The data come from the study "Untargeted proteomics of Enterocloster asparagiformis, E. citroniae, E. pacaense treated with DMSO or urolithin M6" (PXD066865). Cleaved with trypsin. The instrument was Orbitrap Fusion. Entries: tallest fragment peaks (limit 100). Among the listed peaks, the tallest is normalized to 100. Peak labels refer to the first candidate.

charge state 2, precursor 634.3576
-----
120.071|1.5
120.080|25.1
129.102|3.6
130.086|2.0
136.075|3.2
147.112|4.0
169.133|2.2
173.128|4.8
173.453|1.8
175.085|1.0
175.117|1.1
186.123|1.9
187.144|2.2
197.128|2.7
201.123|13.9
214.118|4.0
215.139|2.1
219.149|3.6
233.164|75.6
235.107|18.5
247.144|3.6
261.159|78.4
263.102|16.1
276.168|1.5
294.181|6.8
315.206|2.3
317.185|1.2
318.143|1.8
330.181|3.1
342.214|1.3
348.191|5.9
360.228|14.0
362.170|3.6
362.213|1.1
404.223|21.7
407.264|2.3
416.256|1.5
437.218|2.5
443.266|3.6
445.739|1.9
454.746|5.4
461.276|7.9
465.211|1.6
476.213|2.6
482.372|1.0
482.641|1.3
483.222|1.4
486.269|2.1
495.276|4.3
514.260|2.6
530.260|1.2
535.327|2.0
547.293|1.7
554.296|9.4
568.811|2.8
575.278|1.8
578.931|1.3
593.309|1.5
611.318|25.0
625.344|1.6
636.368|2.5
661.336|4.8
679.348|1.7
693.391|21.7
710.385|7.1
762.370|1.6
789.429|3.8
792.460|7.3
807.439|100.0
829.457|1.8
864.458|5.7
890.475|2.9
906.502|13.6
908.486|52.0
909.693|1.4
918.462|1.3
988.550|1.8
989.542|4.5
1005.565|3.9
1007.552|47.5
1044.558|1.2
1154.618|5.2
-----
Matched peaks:
  147.11 y1+
  294.18 y2+
  554.30 y4+
  611.32 y5+
  710.39 y6+
  807.44 y7+
  404.22 y7++
  908.49 y8+
  454.75 y8++
  1007.55 y9+
  1154.62 y10+
  261.16 b2+
  360.23 b3+
  461.28 b4+
  129.10 y1-H2O+
  130.09 y1-NH3+
  276.17 y2-H2O+
  890.48 y8-H2O+
  445.74 y8-H2O++
  989.54 y9-H2O+
  495.28 y9-H2O++
  568.81 y10-H2O++
  342.21 b3-H2O+
  443.27 b4-H2O+
  233.16 a2+
  169.13 int(PV-CO)
  173.13 int(VT-CO)
  197.13 int(PV)
  201.12 int(VT)
  219.15 int(FV-CO)
  247.14 int(FV)
  318.14 int(GPY)
  330.18 int(FVT-H2O)
  348.19 int(FVT)
  465.21 int(GPYF)
  661.34 int(PVGPYF)
  120.08 imm. F
  136.08 imm. Y
Candidate: LFVTPVGPYFK (prob. 99%)
Chemical formula: C65H94N12O14; Monoisotopic mass: 1266.7012 Da; Mass error: -0.5 ppm; Species: Enterocloster hominis; Neutral mass: 1266.701 Da; Order not shown by the fragments: P8-Y9
Likely co-fragmented peptide: DFVNVGTGALFK, 2+, precursor 634.34. Ions: b2+ 263.10, b3+ 362.17, y3+ 407.26, b4+ 476.21, y5+ 535.33, b5+ 575.28, y6+ 636.37, y7+ 693.39, y8+ 792.46, y9+ 906.50, y10+ 1005.57